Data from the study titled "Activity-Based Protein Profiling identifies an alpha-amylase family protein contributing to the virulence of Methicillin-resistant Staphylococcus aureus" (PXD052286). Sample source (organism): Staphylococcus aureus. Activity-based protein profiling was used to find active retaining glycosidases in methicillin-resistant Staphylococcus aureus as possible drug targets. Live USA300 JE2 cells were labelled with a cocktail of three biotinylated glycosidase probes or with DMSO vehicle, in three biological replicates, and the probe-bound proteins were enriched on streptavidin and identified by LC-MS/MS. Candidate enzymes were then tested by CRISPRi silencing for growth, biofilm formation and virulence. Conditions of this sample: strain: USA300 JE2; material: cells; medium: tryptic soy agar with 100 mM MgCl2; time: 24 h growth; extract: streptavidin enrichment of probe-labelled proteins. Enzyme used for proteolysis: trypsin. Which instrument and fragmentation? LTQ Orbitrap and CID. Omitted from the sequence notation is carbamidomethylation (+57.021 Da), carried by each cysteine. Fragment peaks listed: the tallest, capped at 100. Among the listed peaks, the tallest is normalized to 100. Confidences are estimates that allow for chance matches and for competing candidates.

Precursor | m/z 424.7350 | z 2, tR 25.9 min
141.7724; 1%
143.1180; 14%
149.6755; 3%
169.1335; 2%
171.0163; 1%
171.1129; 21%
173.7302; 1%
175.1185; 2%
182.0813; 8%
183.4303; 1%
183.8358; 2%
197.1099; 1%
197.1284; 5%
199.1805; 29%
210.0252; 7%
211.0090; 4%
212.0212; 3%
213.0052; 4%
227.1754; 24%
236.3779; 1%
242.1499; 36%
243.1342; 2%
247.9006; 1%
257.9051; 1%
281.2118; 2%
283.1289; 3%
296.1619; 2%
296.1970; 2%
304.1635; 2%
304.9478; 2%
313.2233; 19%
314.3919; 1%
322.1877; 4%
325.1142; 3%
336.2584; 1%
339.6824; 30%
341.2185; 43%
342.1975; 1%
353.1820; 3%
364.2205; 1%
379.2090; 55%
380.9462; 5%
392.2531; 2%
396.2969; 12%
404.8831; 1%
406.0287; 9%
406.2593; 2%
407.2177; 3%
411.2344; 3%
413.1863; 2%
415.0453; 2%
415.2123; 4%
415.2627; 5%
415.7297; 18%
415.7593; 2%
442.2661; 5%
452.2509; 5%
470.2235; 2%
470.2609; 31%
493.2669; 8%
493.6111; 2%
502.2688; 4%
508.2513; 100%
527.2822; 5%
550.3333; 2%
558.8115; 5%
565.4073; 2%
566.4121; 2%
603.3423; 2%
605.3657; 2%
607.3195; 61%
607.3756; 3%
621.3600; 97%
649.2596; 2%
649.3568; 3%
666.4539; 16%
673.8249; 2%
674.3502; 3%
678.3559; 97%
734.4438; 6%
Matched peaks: 175.1185 -> y1 +R | 322.1877 -> y2 +F | 379.2090 -> y3 +G | 508.2513 -> y4 +E | 227.1754 -> b2 +LI | 341.2185 -> b3 +N | 470.2609 -> b4 +E | 527.2822 -> b5 +G | 674.3502 -> b6 +F | 452.2509 -> b4-H2O | 199.1805 -> a2 | 313.2233 -> a3 | 442.2661 -> a4 | 415.7297 -> precursor-H2O^2+
Proposed sequence: LINEGFR
Estimated probability: 80%
Other candidates: none found
Observed mass: 847.455 Da